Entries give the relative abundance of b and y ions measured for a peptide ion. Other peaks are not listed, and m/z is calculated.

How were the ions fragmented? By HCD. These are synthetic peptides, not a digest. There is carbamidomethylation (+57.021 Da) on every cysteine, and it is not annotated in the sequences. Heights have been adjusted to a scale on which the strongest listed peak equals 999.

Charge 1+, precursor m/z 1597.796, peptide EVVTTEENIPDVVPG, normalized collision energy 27
328.187 10 b3
429.234 20 b4
530.282 30 b5
583.309 140 y6
659.325 40 b6
696.393 30 y7
788.367 110 b7
902.410 300 b8
1015.494 999 b9
1326.642 100 b12
1425.711 130 b13

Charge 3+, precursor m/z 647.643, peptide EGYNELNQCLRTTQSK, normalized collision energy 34
147.113 594 y1
187.071 216 b2
234.145 567 y2
350.135 54 b3
360.704 81 y6^2
362.203 81 y3
417.246 54 y7^2
463.251 108 y4
497.261 243 y8^2
561.290 378 y9^2
564.299 189 y5
618.312 999 y10^2
674.854 864 y11^2
720.400 243 y6
739.375 432 y12^2
796.396 459 y13^2
833.484 216 y7
877.928 54 y14^2
906.439 162 y15^2
993.515 324 y8
1121.573 162 y9
1235.616 270 y10
1348.700 81 y11

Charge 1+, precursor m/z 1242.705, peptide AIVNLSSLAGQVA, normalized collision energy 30
284.197 90 b3
398.240 999 b4
511.324 529 b5
598.356 360 b6
685.388 350 b7
798.472 150 b8
869.509 370 b9
926.531 120 b10
1054.589 100 b11
1153.658 110 b12

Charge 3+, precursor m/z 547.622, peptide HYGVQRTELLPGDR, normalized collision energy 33
175.119 250 y1
222.614 30 y4^2
301.130 310 b2
347.167 10 y3
358.151 10 b3
371.193 20 b6^2
444.220 190 y4
457.219 20 b4
486.238 50 b8^2
528.793 30 y9^2
542.780 70 b9^2
557.304 40 y5
592.823 40 y10^2
599.322 50 b10^2
642.357 40 y11^2
670.388 50 y6
670.868 999 y12^2
733.873 20 b13^2
752.399 909 y13^2
799.431 20 y7
900.479 30 y8

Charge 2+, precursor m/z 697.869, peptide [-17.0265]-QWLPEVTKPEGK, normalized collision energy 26
204.134 60 y2
298.119 40 b2
411.203 60 b3
430.230 110 y4
492.772 999 y9^2
508.255 10 b4
549.314 80 y10^2
558.325 40 y5
637.298 20 b5
659.372 100 y6
736.366 10 b6
758.441 80 y7
887.483 40 y8
984.536 270 y9
1191.604 10 b10

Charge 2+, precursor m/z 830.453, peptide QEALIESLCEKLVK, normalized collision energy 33
147.113 238 y1
246.181 193 y2
258.108 465 b2
329.146 749 b3
359.265 114 y3
442.230 397 b4
487.360 193 y4
488.778 34 y8^2
553.300 68 y9^2
555.314 34 b5
609.842 125 y10^2
616.403 68 y5
684.356 23 b6
701.902 125 y12^2
766.424 68 y13^2
776.433 295 y6
889.518 170 y7
976.550 601 y8
1105.592 999 y9
1218.676 647 y10
1331.760 193 y11
1402.797 204 y12
1414.725 23 b12

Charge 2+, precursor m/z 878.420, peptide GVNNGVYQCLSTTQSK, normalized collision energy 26
147.113 30 y1
157.097 40 b2
234.145 110 y2
271.140 80 b3
362.203 70 y3
385.183 110 b4
442.204 70 b5
463.251 120 y4
541.273 90 b6
564.299 120 y5
608.287 30 y10^2
651.331 290 y6
686.332 20 y12^2
704.336 40 b7
743.354 50 y13^2
764.415 110 y7
800.375 130 y14^2
832.395 30 b8
849.909 20 y15^2
924.445 300 y8
992.425 10 b9
1052.504 290 y9
1105.510 30 b10
1192.542 20 b11
1215.567 999 y10
1314.636 110 y11
1371.657 180 y12
1485.700 50 y13
1522.695 10 b14
1599.743 20 y14

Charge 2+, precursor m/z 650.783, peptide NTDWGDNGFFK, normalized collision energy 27
147.113 90 y1
216.098 659 b2
294.181 140 y2
331.125 220 b3
441.250 50 y3
485.725 70 y8^2
498.271 80 y4
517.204 50 b4
574.226 20 b5
593.762 20 y10^2
612.314 150 y5
727.341 130 y6
784.362 999 y7
970.442 809 y8
1007.385 10 b9
1085.469 949 y9
1186.516 30 y10

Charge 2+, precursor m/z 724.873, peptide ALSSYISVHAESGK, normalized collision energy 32
147.113 70 y1
185.128 470 b2
204.134 70 y2
272.160 130 b3
291.166 170 y3
359.193 20 b4
364.190 40 y7^2
407.706 50 y8^2
420.209 130 y4
464.248 70 y9^2
491.246 240 y5
522.256 100 b5
545.780 90 y10^2
589.296 130 y11^2
628.305 559 y6
632.812 290 y12^2
689.354 80 y13^2
727.373 220 y7
814.405 999 y8
927.489 679 y9
958.499 20 b9
1029.536 30 b10
1090.553 280 y10
1158.579 40 b11
1177.585 270 y11
1264.617 519 y12

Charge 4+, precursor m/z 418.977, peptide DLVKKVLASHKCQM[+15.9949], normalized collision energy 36
166.053 959 y1
229.118 979 b2
294.112 90 y2
328.187 110 b3
342.226 110 b6^2
360.152 440 y5^2
403.668 589 y6^2
406.542 20 y10^3
439.186 859 y7^2
449.241 569 y11^3
454.142 190 y3
456.282 30 b4
460.599 50 b12^3
482.264 739 y12^3
495.728 999 y8^2
503.285 80 b13^3
519.958 120 y13^3
545.263 480 y9^2
546.332 40 b10^2
582.237 370 y4
584.377 170 b5
609.310 909 y10^2
673.358 270 y11^2
683.445 70 b6
719.296 190 y5
806.328 200 y6
877.365 190 y7
990.450 90 y8
1089.518 50 y9

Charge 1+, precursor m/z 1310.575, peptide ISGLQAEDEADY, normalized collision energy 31
182.081 68 y1
201.123 170 b2
258.145 999 b3
297.108 102 y2
368.145 57 y3
371.229 477 b4
499.287 443 b5
570.325 375 b6
699.367 238 b7
741.257 193 y6
814.394 352 b8
940.353 45 y8
943.437 148 b9
1014.474 57 b10
1129.501 68 b11

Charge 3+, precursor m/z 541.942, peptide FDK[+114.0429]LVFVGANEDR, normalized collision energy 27
175.119 40 y1
263.103 20 b2
267.119 20 y4^2
290.146 40 y2
302.638 10 y5^2
331.149 20 y6^2
359.200 10 b5^2
380.683 70 y7^2
419.188 40 y3
432.734 30 b6^2
454.217 20 y8^2
505.241 30 b3
533.231 180 y4
604.269 140 y5
618.325 70 b4
661.290 999 y6
681.362 10 y11^2
717.393 200 b5
760.358 180 y7
864.461 280 b6
907.427 60 y8
963.530 20 b7
1020.551 10 b8

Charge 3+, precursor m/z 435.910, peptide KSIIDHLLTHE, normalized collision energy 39
148.060 250 y1
216.134 40 b2
285.119 999 y2
329.218 40 b3
347.698 60 b6^2
375.201 180 y6^2
386.167 350 y3
404.240 20 b7^2
432.714 80 y7^2
442.302 20 b4
489.256 50 y8^2
499.251 180 y4
557.329 80 b5
589.314 10 y10^2
612.335 110 y5
694.388 70 b6
749.394 60 y6
807.472 10 b7
864.421 60 y7
977.505 30 y8